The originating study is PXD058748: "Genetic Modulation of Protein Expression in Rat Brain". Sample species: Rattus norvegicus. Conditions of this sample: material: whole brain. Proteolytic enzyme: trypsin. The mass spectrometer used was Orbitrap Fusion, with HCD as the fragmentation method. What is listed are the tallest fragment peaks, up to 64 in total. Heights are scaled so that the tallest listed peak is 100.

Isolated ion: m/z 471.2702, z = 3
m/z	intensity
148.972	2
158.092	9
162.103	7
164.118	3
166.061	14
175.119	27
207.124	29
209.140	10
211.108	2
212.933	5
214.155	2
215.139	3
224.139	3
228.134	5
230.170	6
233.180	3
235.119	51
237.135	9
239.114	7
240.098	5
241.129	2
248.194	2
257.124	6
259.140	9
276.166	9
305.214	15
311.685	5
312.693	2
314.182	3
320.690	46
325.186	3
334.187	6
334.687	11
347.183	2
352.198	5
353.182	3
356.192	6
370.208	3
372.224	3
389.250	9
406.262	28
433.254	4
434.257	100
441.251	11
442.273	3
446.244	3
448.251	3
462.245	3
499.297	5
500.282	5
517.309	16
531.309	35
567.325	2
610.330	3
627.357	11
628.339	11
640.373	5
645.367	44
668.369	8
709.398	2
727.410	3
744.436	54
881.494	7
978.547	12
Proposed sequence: [+304.2071]-EPHVQQITR
Chance of being right: 0.99
Competing matches: none in contention
Calculated monoisotopic mass: 1410.7904 Da | Intensity explained: 80% | Cleavages seen: 8 of 8 | Organism: Rattus norvegicus | Measured neutral mass: 1410.789 Da | Residues the ladder does not order: none
Assigned peaks: 158.092 -> y1-NH3+ | 175.119 -> y1+ | 207.124 -> internal PH-CO | 209.140 -> internal HV-CO | 215.139 -> internal IT | 228.134 -> internal VQ | 235.119 -> internal PH | 237.135 -> internal HV | 257.124 -> internal QQ | 259.140 -> y2-NH3+ | 276.166 -> y2+ | 305.214 -> cleaved tag | 314.182 -> y5-H2O++ | 334.187 -> internal PHV | 334.687 -> b3++ | 356.192 -> internal VQQ | 370.208 -> internal QQI | 372.224 -> y3-NH3+ | 389.250 -> y3+ | 406.262 -> a1+ | 434.257 -> b1+ | 441.251 -> y7++ | 448.251 -> b5++ | 462.245 -> internal PHVQ | 499.297 -> y4-H2O+ | 500.282 -> y4-NH3+ | 517.309 -> y4+ | 531.309 -> b2+ | 627.357 -> y5-H2O+ | 628.339 -> y5-NH3+ | 640.373 -> a3+ | 645.367 -> y5+ | 668.369 -> b3+ | 727.410 -> y6-NH3+ | 744.436 -> y6+ | 881.494 -> y7+ | 978.547 -> y8+